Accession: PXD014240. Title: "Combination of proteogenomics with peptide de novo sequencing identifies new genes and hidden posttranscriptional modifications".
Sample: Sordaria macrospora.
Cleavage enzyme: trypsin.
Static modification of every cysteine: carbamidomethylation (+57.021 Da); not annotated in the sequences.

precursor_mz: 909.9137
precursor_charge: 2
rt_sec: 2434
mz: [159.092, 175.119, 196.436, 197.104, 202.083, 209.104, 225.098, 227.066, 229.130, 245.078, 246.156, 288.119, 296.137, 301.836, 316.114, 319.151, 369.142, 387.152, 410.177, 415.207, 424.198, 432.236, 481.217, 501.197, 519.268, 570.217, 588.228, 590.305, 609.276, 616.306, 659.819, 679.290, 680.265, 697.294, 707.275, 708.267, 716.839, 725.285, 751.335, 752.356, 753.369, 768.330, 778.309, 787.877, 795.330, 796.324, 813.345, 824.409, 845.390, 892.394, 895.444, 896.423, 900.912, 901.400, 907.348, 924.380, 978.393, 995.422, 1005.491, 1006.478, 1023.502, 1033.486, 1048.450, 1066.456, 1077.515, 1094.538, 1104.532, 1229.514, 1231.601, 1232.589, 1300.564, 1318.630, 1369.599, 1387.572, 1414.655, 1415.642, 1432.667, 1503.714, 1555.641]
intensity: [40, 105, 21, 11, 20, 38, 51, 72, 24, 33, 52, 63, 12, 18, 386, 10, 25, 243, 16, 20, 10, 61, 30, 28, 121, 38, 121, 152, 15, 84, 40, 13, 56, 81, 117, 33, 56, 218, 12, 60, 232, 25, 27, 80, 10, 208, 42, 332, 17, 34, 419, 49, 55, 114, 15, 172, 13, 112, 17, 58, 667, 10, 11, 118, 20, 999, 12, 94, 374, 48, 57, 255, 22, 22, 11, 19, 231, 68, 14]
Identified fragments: {"1094.538": "y10", "1023.502": "y9", "895.444": "y8", "316.114": "b3", "1231.601": "y11", "824.409": "y7", "1318.630": "y12", "387.152": "b4", "753.369": "y6", "1432.667": "y13", "725.285": "b7", "796.324": "b8", "924.380": "b9", "590.305": "y5", "588.228": "b6", "519.268": "y4", "1066.456": "b11", "707.275": "b7-H2O", "901.400": "p-NH3²⁺", "995.422": "b10", "175.119": "y1", "1229.514": "b12", "616.306": "y11²⁺", "697.294": "a7", "787.877": "y15²⁺", "227.066": "b2-H2O", "1503.714": "y14", "288.119": "a3", "432.236": "y3", "752.356": "y14²⁺", "1006.478": "y9-NH3", "1300.564": "b13", "716.839": "y13²⁺", "900.912": "p-H2O²⁺", "246.156": "y2", "225.098": "internal SH", "159.092": "Imm-W", "659.819": "y12²⁺", "209.104": "internal HA", "570.217": "b6-H2O", "245.078": "b2", "501.197": "b5", "778.309": "b8-H2O", "768.330": "a8", "369.142": "b4-H2O", "229.130": "y2-NH3", "202.083": "internal NS", "415.207": "y3-NH3", "1077.515": "y10-NH3", "1415.642": "y13-NH3", "1005.491": "y9-H2O", "845.390": "y16²⁺", "410.177": "internal ANSH", "907.348": "b9-NH3", "978.393": "b10-NH3", "296.137": "internal SHA", "1048.450": "b11-H2O", "1414.655": "y13-H2O", "197.104": "internal SH-CO"}
Proposed sequence: [+42.0106]-SDAANSHAQAAYASWAR
Estimated probability: 0.99
Next best: none
Molecular formula: C77H111N25O27
Calculated monoisotopic mass: 1817.8081 Da
Explained intensity: 94%
Cleavages seen: 16 of 16
From protein: Phenylalanine ammonia-lyase (SMACR_05651, A0A8S8ZFE3)
Protein positions: 2-18
Species: Sordaria macrospora
Measured neutral mass: 1817.813 Da
Order not shown by the fragments: none